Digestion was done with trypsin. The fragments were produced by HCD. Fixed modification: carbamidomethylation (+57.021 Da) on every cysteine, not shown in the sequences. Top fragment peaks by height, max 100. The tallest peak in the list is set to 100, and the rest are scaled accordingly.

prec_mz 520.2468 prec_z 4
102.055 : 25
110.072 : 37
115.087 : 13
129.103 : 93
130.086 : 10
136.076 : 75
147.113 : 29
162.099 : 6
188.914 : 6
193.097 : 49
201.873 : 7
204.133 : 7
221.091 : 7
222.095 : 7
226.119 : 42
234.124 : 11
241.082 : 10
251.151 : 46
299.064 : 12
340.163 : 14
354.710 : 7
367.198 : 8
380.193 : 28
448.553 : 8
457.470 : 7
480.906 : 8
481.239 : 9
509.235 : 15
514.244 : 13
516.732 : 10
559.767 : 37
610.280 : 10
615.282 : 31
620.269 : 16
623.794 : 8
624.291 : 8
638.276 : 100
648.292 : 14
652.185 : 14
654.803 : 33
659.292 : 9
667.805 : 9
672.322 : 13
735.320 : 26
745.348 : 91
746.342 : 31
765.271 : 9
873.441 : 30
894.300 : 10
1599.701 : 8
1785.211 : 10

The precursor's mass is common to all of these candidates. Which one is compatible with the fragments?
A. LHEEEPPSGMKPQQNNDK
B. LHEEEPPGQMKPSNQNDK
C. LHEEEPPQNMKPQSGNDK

(C)
The matched b and y ions number 11 for A, 10 for B and 13 for C.

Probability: 0.99
Annotated peaks: 102.06 E immonium | 110.07 H immonium | 129.10 y1-H2O | 130.09 y1-NH3 | 147.11 y1 | 226.12 internal-PQ | 251.15 b2 | 340.16 internal-PQN | 380.19 b3 | 448.55 y12+++ | 480.91 y13+++ | 481.24 a4 | 509.24 b4 | 559.77 y10++ | 610.28 a5 | 615.28 y11-NH3++ | 620.27 b5-H2O | 623.79 y11++ | 624.29 y11++ isotope | 638.28 b5 | 648.29 y6 | 672.32 y12++ | 745.35 y7 | 873.44 y8